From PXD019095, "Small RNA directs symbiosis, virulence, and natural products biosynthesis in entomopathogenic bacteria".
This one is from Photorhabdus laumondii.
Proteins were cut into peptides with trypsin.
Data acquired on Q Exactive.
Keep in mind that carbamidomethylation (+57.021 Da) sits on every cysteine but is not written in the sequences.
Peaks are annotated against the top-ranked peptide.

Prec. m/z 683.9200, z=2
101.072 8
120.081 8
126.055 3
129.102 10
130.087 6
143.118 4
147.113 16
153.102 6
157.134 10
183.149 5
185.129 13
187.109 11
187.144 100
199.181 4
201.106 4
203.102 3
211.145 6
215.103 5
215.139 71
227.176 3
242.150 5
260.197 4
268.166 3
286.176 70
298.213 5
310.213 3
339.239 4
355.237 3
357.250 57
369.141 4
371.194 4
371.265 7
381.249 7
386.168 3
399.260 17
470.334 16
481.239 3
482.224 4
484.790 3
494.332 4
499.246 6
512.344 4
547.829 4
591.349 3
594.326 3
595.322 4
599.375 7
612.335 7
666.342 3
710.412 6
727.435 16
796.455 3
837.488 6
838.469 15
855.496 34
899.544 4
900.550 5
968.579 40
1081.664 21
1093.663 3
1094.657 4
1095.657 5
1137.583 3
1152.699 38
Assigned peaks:
147.113 y_1 +K
260.197 y_2 +L
357.250 y_3 +P
470.334 y_4 +L
599.375 y_5 +E
727.435 y_6 +Q
855.496 y_7 +Q
968.579 y_8 +L
484.790 y_8++
1081.664 y_9 +L
1152.699 y_10 +A
215.139 b_2 +TL
286.176 b_3 +A
399.260 b_4 +L
512.344 b_5 +L
129.102 y_1-H2O
130.087 y_1-NH3
339.239 y_3-H2O
710.412 y_6-NH3
837.488 y_7-H2O
838.469 y_7-NH3
268.166 b_3-H2O
381.249 b_4-H2O
494.332 b_5-H2O
187.144 a_2
371.265 a_4
157.134 int(LA-CO)
183.149 int(LP-CO)
185.129 int(LA)
199.181 int(LL-CO)
211.145 int(LP)
227.176 int(LL)
242.150 int(LQ)
298.213 int(LAL)
355.237 int(LLQ)
371.194 int(QEL)
386.168 int(QQE)
499.246 int(LQQE)
101.072 imm Q
Rank 1: TLALLQQELPLK
Chance of being right: 99%
Mods: none
Chemical formula: C63H111N15O18
Calculated mass: 1365.8232 Da
Explained intensity: 86%
Backbone bonds with an ion: 10 of 11
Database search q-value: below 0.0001
Taxon: Photorhabdus laumondii
Precursor neutral mass: 1365.825 Da
Stretches of unproven order: T1-L2